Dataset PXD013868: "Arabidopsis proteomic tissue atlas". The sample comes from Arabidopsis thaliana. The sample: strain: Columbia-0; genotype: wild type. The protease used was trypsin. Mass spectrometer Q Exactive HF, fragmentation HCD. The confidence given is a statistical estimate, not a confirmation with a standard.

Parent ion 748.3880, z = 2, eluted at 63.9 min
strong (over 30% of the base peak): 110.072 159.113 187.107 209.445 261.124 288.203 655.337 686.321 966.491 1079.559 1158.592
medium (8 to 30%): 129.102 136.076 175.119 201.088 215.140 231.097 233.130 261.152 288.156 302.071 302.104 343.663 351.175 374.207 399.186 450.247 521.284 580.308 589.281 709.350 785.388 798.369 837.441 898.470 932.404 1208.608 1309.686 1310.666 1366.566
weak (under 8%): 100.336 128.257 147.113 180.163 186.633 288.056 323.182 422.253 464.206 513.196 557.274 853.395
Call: SVTELEKEYEIR - confident
Modified residues: none; Elemental formula: C65H106N16O24; Mass error: +3.2 ppm; Bond coverage: 9 of 11; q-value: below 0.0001; Order taken from the database: S1-V2, Y9-E10
Assigned peaks:
immonium Y	136.08
a2	159.11
y1	175.12
b2	187.11
int(TE)	231.10
b3	288.16
y2	288.20
b4-18	399.19
y4	580.31
y10^2	655.34
y5	709.35
y6	837.44
y7	966.49
y8	1079.56
y9	1208.61
y10	1309.69